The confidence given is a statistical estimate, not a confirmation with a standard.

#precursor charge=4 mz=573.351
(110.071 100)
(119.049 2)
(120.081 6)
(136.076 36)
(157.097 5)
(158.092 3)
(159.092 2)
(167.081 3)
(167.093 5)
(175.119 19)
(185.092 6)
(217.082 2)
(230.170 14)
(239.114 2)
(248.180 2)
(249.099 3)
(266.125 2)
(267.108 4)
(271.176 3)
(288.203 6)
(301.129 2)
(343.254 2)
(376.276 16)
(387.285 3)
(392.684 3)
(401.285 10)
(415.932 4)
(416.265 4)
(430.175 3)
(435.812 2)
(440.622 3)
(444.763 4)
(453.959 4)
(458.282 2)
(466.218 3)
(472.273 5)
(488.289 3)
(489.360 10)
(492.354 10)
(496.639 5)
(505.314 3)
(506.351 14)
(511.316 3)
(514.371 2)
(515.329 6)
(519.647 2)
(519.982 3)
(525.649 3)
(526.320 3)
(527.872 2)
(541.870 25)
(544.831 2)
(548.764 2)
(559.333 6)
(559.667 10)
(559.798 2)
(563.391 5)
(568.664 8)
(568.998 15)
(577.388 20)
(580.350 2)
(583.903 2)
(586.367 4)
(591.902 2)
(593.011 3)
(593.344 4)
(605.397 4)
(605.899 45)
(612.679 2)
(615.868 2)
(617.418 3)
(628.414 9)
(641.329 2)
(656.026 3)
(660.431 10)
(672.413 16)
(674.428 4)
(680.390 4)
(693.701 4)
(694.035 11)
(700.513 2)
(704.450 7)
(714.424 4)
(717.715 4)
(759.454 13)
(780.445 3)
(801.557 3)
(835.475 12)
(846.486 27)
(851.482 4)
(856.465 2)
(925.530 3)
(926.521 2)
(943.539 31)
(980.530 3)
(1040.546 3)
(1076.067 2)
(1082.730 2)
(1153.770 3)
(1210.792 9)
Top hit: [TMT6plex]-LK[TMT6plex]TPIAAGHPSMNLLLR
Estimated probability: 0.99
Modified residues: a TMT 6/10/11-plex tag on the N-terminus and a TMT 6/10/11-plex tag on K2 | Molecular formula: C98[13C]8H182N26[15N]2O25S | Explained intensity: 55% | Backbone bonds with an ion: 15 of 16 | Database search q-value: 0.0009 | Protein: Isocitrate dehydrogenase [NAD] subunit alpha, mitochondrial (Idh3a, Q9D6R2) | Taxon: Mus musculus | Measured neutral mass: 2289.375 Da | Specificity: one end was not made by the enzyme | Residues the ladder does not order: P4-I5
Ion assignments:
ion	m/z
imm(H)	110.071
b8(2+)	605.899
y8	943.539
y7	846.486
b6(2+)	541.870
b7(2+)	577.388
y1	175.119
b5(2+)	506.351
intact tag	230.170
y6	759.454
y3	401.285
y5	628.414
b8	1210.792
y2	288.203
internal PS	185.092
y8(2+)	472.273
internal PS-CO	157.097
b9(2+)	674.428
b13(3+) iso1	593.344
internal PSMN	430.175
internal PS-H2O	167.081
b7	1153.770
y2-NH3	271.176
b3	801.557
y1-NH3	158.092
b13(3+)	593.011
b11(3+)	511.316
y8-H2O	925.530
b6	1082.730
y8-NH3	926.521
b1	343.254
internal AGH	266.125
b2	700.513
y4	514.371

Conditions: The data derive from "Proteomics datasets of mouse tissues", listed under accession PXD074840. The origin of the sample is Mus musculus. Enzyme: trypsin. Measured on Orbitrap Exploris 240 (HCD).